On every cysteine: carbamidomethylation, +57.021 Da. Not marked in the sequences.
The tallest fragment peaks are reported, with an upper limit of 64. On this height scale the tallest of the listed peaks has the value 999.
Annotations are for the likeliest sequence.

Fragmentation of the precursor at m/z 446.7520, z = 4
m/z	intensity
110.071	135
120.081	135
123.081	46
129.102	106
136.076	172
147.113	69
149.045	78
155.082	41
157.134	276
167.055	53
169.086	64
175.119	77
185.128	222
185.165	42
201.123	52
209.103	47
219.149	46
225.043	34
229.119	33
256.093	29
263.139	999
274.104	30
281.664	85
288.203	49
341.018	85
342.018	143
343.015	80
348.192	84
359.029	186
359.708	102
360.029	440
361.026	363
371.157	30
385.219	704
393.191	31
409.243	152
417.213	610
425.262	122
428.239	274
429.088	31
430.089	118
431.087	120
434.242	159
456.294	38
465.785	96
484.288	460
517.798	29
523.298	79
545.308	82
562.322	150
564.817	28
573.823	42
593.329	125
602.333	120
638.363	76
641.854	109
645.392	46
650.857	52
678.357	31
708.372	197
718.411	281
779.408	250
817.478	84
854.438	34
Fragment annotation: 175.119 [y1 +R], 288.203 [y2 +L], 425.262 [y3 +H], 562.322 [y4 +H], 281.664 [y4 2+], 718.411 [y6 +GV], 359.708 [y6 2+], 817.478 [y7 +V], 409.243 [y7 2+], 465.785 [y8 2+ +L], 523.298 [y9 2+ +D], 573.823 [y10 2+ +T], 602.333 [y11 2+ +G], 650.857 [y12 2+ +P], 434.242 [y12 3+], 385.219 [b3 +RLD], 484.288 [b4 +V], 638.363 [b6 +PG], 854.438 [b8 +TD], 564.817 [y10-H2O 2+], 593.329 [y11-H2O 2+], 641.854 [y12-H2O 2+], 456.294 [a4], 256.093 [internal-GTD-H2O], 274.104 [internal-GTD], 371.157 [internal-PGTD], 110.071 [imm. H]
Proposed peptide: RLDVPGTDLVGVHHLR
Posterior probability: 99%
Other contenders: n/a
PTMs: none | Calculated monoisotopic mass: 1782.9853 Da | Error: -3.6 ppm | Matched intensity: 38% | Cleavages seen: 12 of 15 | Measured neutral mass: 1782.979 Da

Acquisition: Enzyme used for proteolysis: trypsin. Fragmentation was carried out by HCD, with Orbitrap Exploris 480 as the instrument.